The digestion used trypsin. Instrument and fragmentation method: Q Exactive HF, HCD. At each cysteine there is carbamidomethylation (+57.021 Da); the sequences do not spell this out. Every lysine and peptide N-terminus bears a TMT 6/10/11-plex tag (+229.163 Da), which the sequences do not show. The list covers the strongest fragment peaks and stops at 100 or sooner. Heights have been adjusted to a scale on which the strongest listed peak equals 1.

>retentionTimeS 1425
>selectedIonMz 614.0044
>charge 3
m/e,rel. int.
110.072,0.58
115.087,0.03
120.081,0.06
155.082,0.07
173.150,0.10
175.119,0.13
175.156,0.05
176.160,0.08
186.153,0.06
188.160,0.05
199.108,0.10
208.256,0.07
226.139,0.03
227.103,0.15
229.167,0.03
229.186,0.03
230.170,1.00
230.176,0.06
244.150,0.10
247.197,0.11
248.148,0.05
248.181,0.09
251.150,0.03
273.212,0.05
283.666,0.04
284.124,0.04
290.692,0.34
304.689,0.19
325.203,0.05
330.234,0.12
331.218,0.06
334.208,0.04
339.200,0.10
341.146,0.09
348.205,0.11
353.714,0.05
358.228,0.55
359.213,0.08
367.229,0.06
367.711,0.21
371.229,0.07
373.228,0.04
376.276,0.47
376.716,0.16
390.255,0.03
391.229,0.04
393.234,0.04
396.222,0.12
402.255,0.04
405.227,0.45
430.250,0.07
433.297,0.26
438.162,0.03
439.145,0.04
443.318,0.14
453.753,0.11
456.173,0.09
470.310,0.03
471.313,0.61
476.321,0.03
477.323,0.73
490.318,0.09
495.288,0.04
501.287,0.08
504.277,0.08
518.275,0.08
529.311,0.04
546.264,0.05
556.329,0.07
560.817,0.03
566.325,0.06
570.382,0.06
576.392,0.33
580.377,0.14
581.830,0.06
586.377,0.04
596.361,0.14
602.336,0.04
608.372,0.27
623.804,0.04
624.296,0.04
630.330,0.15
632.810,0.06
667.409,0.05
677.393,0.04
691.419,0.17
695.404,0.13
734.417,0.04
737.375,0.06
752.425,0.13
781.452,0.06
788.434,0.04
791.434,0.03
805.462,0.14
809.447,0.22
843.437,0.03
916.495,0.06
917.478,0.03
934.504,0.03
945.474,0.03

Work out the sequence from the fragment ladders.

Precursor neutral mass is 1838.991 Da (m/z 614.0044, charge state 3+).

Reading from the C-terminal end, the y series starts at water plus a proton (19.018):
y1 376.276: +357.258 = K(+229.16)
y2 477.323: +101.047 = T
y3 576.392: +99.069 = V
y4 691.419: +115.027 = D
y5 805.462: +114.043 = N
y6 934.504: +129.042 = E
The whole peptide (MH+) lies 905.49 above the last y ion, matching residues left unassigned

b ladder, read from the N-terminal end, beginning with a proton (1.007):
b1 358.228: +357.221 = Q with the terminal +229.16
b2 471.313: +113.085 = L/I
b3 608.372: +137.059 = H
b4 695.404: +87.032 = S
b5 752.425: +57.021 = G
b6 809.447: +57.022 = G

The complement of y 934.504 lies 97.05 from b 809.447: P

The match is QLHSGGPENDVTK (calculated mass 1838.989 Da). The mass differences alone cannot distinguish L from I.

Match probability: 0.99
Labelled peaks:
  230.170 tag ion
  477.323 y2
  471.313 b2
  110.072 H immonium
  358.228 b1
  376.276 y1
  405.227 b6 2+
  576.392 y3
  608.372 b3
  809.447 b6
  367.711 b5-H2O 2+
  304.689 b3 2+
  691.419 y4
  376.716 b5 2+
  227.103 int PE
  805.462 y5
  580.377 a3
  443.318 a2
  752.425 b5
  695.404 b4
  330.234 a1
  396.222 b6-H2O 2+
  348.205 b4 2+
  453.753 b7 2+
  199.108 int PE-CO
  339.200 b4-H2O 2+
  341.146 int PEN
  456.173 int PEND
  518.275 b8 2+
  155.082 int GP
  632.810 b10 2+
  916.495 y6-H2O
  781.452 a6
  667.409 a4
  788.434 y5-NH3
  624.296 b10-NH3 2+
  734.417 b5-H2O
  677.393 b4-H2O
  284.124 int GPE
  623.804 b10-H2O 2+
  934.504 y6
  791.434 b6-H2O
  251.150 int LH
  917.478 y6-NH3